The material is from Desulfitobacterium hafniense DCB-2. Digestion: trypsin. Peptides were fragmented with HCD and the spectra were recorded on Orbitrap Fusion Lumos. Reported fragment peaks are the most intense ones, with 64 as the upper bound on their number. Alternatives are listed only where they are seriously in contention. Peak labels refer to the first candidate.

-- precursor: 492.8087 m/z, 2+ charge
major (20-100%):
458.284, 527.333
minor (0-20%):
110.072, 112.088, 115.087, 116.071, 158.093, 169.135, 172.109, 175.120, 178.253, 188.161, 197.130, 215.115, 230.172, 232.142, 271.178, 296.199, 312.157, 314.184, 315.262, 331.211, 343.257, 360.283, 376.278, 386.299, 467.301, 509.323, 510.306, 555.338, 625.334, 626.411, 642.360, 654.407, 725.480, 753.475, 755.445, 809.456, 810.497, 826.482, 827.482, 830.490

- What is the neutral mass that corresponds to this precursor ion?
  Evaluating 2 × (m/z − 1.00728) gives 983.603 Da.

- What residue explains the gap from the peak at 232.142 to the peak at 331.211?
  A difference of 99.069 is observed; it matches valine (V), residue mass 99.068.

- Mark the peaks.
  175.120 y1; 232.142 y2; 331.211 y3; 527.333 y5; 642.360 y6; 343.257 b1; 458.284 b2; 555.338 b3; 654.407 b4; 753.475 b5; 810.497 b6; 158.093 y1-NH3; 215.115 y2-NH3; 314.184 y3-NH3; 510.306 y5-NH3; 625.334 y6-NH3; 315.262 a1; 626.411 a4; 725.480 a5; 169.135 internal PV-CO; 197.130 internal PV; 296.199 internal PVV; 312.157 internal DPV; 112.088 Imm-R-NH3; 230.172 intact tag

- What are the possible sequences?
  - [+229.1629]-LDPVVGR: 99%

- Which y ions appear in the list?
  y1, y2, y3, y5 and y6.

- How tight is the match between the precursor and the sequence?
  Using the theoretical m/z of 492.8056, one obtains an error of +6.3 ppm.